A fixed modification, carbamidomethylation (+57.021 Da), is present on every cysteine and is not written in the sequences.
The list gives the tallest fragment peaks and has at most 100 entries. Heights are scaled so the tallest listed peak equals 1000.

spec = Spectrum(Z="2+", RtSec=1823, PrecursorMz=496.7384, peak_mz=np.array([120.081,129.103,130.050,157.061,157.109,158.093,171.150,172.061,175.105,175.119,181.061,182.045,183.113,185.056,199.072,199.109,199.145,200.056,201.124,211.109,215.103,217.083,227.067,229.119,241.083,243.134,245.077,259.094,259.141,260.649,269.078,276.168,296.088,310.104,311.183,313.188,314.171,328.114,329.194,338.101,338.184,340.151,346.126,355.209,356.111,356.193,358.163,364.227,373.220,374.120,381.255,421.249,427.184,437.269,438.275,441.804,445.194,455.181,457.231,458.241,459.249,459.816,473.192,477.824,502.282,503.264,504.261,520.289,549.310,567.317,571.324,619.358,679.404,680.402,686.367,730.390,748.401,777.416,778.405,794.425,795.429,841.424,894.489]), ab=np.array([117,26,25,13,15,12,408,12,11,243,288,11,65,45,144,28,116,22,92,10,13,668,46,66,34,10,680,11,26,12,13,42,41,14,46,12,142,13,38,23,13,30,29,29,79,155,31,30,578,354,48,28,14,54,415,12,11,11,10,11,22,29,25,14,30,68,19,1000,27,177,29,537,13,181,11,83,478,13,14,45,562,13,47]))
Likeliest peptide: DEEVFPTR, secure, 99%
Modifications: none
Chemical formula: C43H65N11O16
Monoisotopic mass: 991.4611 Da
Intensity explained: 62%
From protein: MOB kinase activator 3C (MOB3C, Q70IA8)
Location: 131-138
Neutral mass: 991.462 Da
Order not fixed by the main ion series: D1-E2
Peak labels: 520.289 y(4), 245.077 b(2), 217.083 a(2), 373.220 y(3), 619.358 y(5), 748.401 y(6), 374.120 b(3), 175.119 y(1), 356.193 y(3)-NH3, 120.081 F immonium, 201.124 int. EV-CO, 730.390 y(6)-H2O, 356.111 b(3)-H2O, 503.264 y(4)-NH3, 229.119 int. EV, 227.067 b(2)-H2O, 276.168 y(2), 241.083 int. EE-H2O, 358.163 int. EEV, 502.282 y(4)-H2O, 340.151 int. EEV-H2O, 355.209 y(3)-H2O, 346.126 a(3), 199.109 int. PT, 259.141 y(2)-NH3, 473.192 b(4), 157.109 y(1)-H2O, 260.649 y(4)^2, 158.093 y(1)-NH3, 455.181 b(4)-H2O, 259.094 int. EE, 445.194 a(4), 211.109 int. EV-H2O

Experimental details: Source organism: Homo sapiens. Fragmentation: HCD.